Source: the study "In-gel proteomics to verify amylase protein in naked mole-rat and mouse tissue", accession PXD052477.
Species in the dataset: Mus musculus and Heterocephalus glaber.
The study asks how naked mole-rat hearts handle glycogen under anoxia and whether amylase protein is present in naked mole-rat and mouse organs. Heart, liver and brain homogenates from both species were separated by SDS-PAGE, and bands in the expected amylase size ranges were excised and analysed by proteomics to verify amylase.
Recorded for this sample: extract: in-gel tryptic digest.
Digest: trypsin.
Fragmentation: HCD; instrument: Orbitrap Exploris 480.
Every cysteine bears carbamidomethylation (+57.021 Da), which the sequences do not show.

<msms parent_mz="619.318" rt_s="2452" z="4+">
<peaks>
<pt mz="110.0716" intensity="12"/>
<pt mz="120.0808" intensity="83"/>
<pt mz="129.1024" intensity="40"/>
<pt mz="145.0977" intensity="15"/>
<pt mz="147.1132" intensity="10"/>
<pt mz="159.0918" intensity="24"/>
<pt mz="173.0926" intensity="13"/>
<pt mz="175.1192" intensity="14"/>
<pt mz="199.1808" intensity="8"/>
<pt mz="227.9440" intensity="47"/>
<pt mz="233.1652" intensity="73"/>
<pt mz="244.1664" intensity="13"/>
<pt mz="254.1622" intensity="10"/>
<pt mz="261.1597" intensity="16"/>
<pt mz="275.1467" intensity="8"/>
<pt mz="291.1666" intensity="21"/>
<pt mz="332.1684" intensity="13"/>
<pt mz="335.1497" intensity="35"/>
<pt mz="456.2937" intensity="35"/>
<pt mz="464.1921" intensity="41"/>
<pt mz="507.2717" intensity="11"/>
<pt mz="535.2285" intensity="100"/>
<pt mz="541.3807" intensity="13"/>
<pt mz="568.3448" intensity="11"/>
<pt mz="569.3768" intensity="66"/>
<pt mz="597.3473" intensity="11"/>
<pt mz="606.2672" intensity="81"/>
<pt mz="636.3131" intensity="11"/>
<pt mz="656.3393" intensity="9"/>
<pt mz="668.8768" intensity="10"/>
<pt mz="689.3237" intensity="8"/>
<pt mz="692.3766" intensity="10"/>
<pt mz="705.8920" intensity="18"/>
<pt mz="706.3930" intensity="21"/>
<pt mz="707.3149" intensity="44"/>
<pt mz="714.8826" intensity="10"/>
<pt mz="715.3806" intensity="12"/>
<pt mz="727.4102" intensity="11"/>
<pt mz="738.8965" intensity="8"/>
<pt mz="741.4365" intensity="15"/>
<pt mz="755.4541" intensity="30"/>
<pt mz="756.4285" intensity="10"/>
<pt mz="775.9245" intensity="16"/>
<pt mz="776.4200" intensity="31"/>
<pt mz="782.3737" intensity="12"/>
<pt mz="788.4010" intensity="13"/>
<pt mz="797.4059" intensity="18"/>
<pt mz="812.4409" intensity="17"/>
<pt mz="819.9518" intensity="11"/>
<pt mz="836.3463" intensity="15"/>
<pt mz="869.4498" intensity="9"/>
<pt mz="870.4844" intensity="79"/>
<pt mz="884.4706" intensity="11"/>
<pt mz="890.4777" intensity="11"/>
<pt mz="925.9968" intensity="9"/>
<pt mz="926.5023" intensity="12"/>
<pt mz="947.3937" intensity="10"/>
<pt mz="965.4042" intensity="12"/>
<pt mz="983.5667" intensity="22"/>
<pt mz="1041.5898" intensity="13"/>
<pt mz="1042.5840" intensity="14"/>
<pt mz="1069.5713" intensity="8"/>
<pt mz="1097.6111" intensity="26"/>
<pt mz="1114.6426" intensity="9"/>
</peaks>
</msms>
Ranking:
* SRLVLWDINKQGVEETAAECR | firm
Formula: C105H172N32O35S
Share of listed intensity explained: 53%
Bonds covered: 15 of 20
From protein: 17beta-estradiol 17-dehydrogenase (HSD17B13, A0A0P6JTJ2)
Protein positions: 61-81
Protein's organism: Heterocephalus glaber
Assigned peaks: y1 +R at 175.1192 | y2 +C at 335.1497 | y3 +E at 464.1921 | y4 +A at 535.2285 | y5 +A at 606.2672 | y6 +T at 707.3149 | y8 +EE at 965.4042 | y12++ at 689.3237 | b4 at 456.2937 | b5 +L at 569.3768 | b6 +W at 755.4541 | b7 +D at 870.4844 | b8 +I at 983.5667 | b9 +N at 1097.6111 | b12++ +KQG at 705.8920 | b14++ +VE at 819.9518 | b15++ +E at 884.4706 | y8-H2O at 947.3937 | b11-NH3++ at 668.8768 | b16-H2O++ at 925.9968 | a5 at 541.3807 | int. TA-CO at 145.0977 | int. TA at 173.0926 | imm W at 159.0918 | b12++ 13C at 706.3930 | b16-H2O++ 13C at 926.5023